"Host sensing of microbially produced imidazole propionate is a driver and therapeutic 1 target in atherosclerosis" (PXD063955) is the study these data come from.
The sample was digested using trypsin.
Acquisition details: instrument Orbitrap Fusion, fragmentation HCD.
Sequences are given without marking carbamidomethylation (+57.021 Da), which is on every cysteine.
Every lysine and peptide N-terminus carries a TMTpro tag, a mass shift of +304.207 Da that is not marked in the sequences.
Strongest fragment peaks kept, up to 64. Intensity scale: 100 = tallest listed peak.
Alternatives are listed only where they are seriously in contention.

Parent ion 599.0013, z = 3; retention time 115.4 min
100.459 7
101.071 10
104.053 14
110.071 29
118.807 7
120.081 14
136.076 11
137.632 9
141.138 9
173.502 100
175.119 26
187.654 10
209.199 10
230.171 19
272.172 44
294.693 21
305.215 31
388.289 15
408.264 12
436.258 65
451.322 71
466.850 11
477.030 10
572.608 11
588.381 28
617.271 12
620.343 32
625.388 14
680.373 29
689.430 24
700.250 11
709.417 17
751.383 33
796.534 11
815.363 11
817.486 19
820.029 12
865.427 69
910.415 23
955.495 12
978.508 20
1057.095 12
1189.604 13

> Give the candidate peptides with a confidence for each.
MPSMNIQTHK, probability 99%

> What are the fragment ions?
101.071 -> imm(Q), 104.053 -> imm(M), 110.071 -> imm(H), 294.693 -> y2²⁺, 305.215 -> tag ion, 408.264 -> a1, 436.258 -> b1, 451.322 -> y1, 588.381 -> y2, 620.343 -> b3, 680.373 -> y9²⁺, 689.430 -> y3, 751.383 -> b4, 817.486 -> y4, 865.427 -> b5, 978.508 -> b6, 1189.604 -> b8-H2O

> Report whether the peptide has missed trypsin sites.
The peptide contains none.

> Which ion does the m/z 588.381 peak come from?
Ion: y2. m/z: 588.381. Corresponds to the last 2 residues (HK), charge 1+.

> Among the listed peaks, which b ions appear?
b1, b3, b4, b5 and b6.